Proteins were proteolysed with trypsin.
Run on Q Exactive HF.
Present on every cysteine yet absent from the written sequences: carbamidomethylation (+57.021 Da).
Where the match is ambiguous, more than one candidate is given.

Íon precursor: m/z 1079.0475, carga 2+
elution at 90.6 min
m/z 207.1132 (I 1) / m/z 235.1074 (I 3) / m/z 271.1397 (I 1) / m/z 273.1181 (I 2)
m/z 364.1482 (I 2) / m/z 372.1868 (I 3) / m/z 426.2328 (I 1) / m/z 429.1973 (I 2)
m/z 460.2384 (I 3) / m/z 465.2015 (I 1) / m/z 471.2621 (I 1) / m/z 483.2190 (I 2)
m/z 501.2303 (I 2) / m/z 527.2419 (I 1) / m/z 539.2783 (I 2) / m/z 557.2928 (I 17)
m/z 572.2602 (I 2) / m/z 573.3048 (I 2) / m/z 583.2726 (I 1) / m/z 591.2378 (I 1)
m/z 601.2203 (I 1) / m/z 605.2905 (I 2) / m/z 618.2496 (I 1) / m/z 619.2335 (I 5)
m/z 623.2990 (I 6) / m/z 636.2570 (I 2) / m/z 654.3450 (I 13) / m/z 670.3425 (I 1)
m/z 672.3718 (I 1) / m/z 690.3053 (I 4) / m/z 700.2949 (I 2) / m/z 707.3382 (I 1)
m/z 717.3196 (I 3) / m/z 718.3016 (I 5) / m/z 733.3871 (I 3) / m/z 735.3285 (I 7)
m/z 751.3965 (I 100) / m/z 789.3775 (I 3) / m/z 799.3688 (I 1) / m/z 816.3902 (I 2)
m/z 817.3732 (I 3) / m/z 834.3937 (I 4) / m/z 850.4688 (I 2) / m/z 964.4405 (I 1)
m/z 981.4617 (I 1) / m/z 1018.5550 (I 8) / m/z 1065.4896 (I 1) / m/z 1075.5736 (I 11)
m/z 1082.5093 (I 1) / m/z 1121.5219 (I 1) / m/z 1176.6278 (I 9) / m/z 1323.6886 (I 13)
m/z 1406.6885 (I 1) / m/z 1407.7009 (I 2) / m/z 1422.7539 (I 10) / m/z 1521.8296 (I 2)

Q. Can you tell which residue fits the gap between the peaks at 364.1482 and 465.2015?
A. That is a gap of 101.0533, so it matches threonine (T) (residue mass 101.0477).

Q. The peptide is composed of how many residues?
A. It has 21 residues.

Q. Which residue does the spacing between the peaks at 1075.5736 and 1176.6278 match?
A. Observed difference: 101.0542. Matching residue: threonine (T). Residue mass: 101.0477.

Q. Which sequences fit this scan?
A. YAETGNVVFTGPAVPPPPSEK - 0.99

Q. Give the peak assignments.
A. 460.2384 -> y4 | 557.2928 -> y5 | 654.3450 -> y6 | 751.3965 -> y7 | 850.4688 -> y8 | 1018.5550 -> y10 | 1075.5736 -> y11 | 1176.6278 -> y12 | 1323.6886 -> y13 | 1422.7539 -> y14 | 1521.8296 -> y15 | 235.1074 -> b2 | 364.1482 -> b3 | 465.2015 -> b4 | 636.2570 -> b6 | 735.3285 -> b7 | 834.3937 -> b8 | 981.4617 -> b9 | 1082.5093 -> b10 | 1406.6885 -> b14 | 539.2783 -> y5-18 | 733.3871 -> y7-18 | 618.2496 -> b6-18 | 619.2335 -> b6-17 | 717.3196 -> b7-18 | 718.3016 -> b7-17 | 816.3902 -> b8-18 | 817.3732 -> b8-17 | 964.4405 -> b9-17 | 1065.4896 -> b10-17 | 1121.5219 -> b11-18 | 207.1132 -> a2 | 707.3382 -> a7 | 271.1397 -> int. GNV | 273.1181 -> int. TGN | 372.1868 -> int. TGNV | 605.2905 -> int. PPPPSE | 1407.7009 -> b14 isotope

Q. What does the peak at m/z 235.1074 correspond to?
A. m/z 235.1074 is due to b2, that is, the first 2 residues (YA), charge 1+.

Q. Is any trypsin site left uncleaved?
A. Missed cleavages: none.

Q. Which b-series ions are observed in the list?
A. b2, b3, b4, b6, b7, b8, b9, b10 and b14.

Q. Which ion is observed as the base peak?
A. The peak at m/z 751.3965 is assigned to y7, which represents the last 7 residues (PPPPSEK), charge 1+.